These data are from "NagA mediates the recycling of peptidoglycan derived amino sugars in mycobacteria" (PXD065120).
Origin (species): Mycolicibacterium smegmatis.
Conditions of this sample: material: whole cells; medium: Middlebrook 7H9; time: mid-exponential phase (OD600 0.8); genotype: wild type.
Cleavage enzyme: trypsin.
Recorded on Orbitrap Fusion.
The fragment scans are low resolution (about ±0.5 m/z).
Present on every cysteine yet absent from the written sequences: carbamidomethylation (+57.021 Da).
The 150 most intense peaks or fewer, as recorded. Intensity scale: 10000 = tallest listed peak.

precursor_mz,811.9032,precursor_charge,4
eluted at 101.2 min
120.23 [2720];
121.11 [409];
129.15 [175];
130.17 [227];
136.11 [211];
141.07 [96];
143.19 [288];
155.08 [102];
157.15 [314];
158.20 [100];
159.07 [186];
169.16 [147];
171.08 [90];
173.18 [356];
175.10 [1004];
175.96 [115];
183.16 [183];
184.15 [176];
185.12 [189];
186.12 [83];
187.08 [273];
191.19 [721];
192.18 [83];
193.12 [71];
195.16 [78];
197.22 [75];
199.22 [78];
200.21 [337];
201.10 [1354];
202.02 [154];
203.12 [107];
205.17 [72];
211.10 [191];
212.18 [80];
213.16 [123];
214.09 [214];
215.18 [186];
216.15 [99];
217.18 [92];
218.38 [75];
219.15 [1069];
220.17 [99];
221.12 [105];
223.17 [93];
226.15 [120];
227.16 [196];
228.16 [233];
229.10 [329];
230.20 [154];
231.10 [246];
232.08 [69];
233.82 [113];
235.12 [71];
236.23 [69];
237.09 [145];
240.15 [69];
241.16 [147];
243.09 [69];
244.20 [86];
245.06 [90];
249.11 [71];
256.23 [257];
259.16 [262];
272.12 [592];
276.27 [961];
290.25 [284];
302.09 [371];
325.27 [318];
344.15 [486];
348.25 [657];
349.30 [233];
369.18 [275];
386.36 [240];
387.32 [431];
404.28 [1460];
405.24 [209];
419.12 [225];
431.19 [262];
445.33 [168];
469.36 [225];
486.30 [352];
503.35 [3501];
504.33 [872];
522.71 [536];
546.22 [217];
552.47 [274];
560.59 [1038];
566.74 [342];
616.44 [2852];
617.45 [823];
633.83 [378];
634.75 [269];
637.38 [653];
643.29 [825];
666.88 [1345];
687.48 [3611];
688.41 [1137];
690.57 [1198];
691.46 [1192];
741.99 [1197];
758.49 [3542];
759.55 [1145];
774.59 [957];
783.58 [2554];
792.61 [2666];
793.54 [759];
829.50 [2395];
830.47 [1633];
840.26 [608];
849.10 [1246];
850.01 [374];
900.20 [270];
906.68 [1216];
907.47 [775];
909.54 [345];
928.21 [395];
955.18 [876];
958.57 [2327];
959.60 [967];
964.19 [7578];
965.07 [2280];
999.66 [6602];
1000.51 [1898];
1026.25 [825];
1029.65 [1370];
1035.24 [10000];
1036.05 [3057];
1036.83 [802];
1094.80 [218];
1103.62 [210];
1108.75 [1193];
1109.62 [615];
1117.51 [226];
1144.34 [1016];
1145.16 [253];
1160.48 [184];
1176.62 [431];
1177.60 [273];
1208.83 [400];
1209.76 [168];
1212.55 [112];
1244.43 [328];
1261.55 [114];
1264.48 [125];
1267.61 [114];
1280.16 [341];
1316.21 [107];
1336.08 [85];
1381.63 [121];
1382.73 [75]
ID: LREYFVTHGYDTTLDDAAFAEAAALVQTR - 99%
Modified residues: none
Molecular formula: C145H218N38O47
Protein match: Glutamate--tRNA ligase (gltX, A0QUY7)
Location: 343-371
Taxon: Mycolicibacterium smegmatis
Order taken from the database: L1-E3, Y4-T7, H8-G9, D11-T12
Explained peaks: 175.10 [y1] | 276.27 [y2] | 404.28 [y3] | 503.35 [y4] | 616.44 [y5] | 687.48 [y6] | 758.49 [y7] | 829.50 [y8] | 958.57 [y9] | 1029.65 [y10] | 1176.62 [y11] | 200.21 [b3++] | 909.54 [b7] | 1103.62 [b9] | 552.47 [b9++] | 633.83 [b10++] | 741.99 [b12++] | 792.61 [b13++] | 849.10 [b14++] | 906.68 [b15++] | 964.19 [b16++] | 643.29 [b16+++] | 999.66 [b17++] | 666.88 [b17+++] | 1035.24 [b18++] | 690.57 [b18+++] | 1108.75 [b19++] | 1144.34 [b20++] | 1208.83 [b21++] | 157.15 [y1-H2O] | 259.16 [y2-NH3] | 386.36 [y3-H2O] | 387.32 [y3-NH3] | 486.30 [y4-NH3] | 955.18 [b16-H2O++] | 1026.25 [b18-H2O++] | 120.23 [imm(F)] | 136.11 [imm(Y)] | 405.24 [y3 M+1] | 504.33 [y4 M+1] | 617.45 [y5 M+1] | 688.41 [y6 M+1] | 759.55 [y7 M+1] | 830.47 [y8 M+1] | 959.60 [y9 M+1] | 1177.60 [y11 M+1]